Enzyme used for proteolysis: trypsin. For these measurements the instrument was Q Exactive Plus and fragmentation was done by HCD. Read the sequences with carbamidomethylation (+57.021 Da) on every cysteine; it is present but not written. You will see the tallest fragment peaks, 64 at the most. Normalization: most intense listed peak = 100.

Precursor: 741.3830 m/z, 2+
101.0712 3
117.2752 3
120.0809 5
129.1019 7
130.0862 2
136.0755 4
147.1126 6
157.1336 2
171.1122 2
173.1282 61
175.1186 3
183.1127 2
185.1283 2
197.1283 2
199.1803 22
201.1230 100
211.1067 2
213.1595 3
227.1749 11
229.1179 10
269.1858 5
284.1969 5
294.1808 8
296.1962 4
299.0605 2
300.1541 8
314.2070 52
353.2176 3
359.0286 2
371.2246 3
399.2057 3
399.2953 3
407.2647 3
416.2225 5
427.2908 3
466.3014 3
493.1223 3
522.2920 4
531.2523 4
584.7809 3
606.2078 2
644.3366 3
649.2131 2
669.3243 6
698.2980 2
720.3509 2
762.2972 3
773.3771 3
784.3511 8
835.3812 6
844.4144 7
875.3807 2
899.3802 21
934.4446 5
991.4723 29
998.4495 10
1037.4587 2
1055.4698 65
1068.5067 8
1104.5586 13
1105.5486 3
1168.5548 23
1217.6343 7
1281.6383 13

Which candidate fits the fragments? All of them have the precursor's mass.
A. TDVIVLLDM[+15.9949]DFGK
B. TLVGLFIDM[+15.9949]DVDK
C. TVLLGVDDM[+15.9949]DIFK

C, that is, TVLLGVDDM[+15.9949]DIFK.

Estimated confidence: confident, 99%
Fragment assignments: 147.1126 (y1 +K) | 294.1808 (y2 +F) | 407.2647 (y3 +I) | 522.2920 (y4 +D) | 669.3243 (y5 +M[+15.9949]) | 784.3511 (y6 +D) | 899.3802 (y7 +D) | 998.4495 (y8 +V) | 1055.4698 (y9 +G) | 1168.5548 (y10 +L) | 584.7809 (y10^2) | 1281.6383 (y11 +L) | 201.1230 (b2 +TV) | 314.2070 (b3 +L) | 427.2908 (b4 +L) | 129.1019 (y1-18) | 130.0862 (y1-17) | 720.3509 (y6-64) | 835.3812 (y7-64) | 934.4446 (y8-64) | 991.4723 (y9-64) | 1037.4587 (y9-18) | 1104.5586 (y10-64) | 1217.6343 (y11-64) | 183.1127 (b2-18) | 296.1962 (b3-18) | 466.3014 (b5-18) | 173.1282 (a2) | 399.2953 (a4) | 171.1122 (int(LG)) | 199.1803 (int(LL-28)) | 213.1595 (int(VL)) | 227.1749 (int(LL)) | 229.1179 (int(DI)) | 284.1969 (int(LLG)) | 493.1223 (int(DDM[+15.9949]D)) | 120.0809 (imm. F)